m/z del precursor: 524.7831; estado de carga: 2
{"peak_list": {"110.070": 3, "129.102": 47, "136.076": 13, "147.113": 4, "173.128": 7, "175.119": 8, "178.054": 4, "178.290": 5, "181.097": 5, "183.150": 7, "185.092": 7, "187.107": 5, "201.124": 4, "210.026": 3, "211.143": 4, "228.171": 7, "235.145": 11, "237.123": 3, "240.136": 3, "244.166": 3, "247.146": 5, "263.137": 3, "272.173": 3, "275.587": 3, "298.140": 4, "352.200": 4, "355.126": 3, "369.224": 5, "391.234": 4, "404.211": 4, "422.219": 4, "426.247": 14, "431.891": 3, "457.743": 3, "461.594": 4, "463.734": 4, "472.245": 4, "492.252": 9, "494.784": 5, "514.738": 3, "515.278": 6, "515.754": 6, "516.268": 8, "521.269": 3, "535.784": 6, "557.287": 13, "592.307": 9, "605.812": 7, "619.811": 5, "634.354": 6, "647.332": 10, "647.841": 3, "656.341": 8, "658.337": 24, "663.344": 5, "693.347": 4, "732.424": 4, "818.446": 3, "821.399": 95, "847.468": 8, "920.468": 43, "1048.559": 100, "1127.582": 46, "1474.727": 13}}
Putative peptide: KVYTMGPPR - high
Modifications: none | Formula: C47H77N13O12S | Intensity explained: 51% | Peptide ends: one end was not made by the enzyme | Order taken from the database: none
Assigned peaks: 175.119 y1 +R, 272.173 y2 +P, 369.224 y3 +P, 426.247 y4 +G, 557.287 y5 +M, 658.337 y6 +T, 821.399 y7 +Y, 920.468 y8 +V, 228.171 b2 +KV, 391.234 b3 +Y, 352.200 y3-NH3, 211.143 b2-NH3, 516.268 prec-NH3^2, 1048.559 prec, 136.076 Imm-Y

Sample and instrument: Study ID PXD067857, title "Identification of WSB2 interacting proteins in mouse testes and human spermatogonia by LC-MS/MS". Species listed for the study: Homo sapiens and Mus musculus. The sample: material: spermatogonia cell line lysate; treatment: anti-WSB2 pull-down. Digestion: trypsin. Mass spectrometer: Orbitrap Fusion Lumos. Fragments with a clear isotope pattern were recalculated as singly charged ions.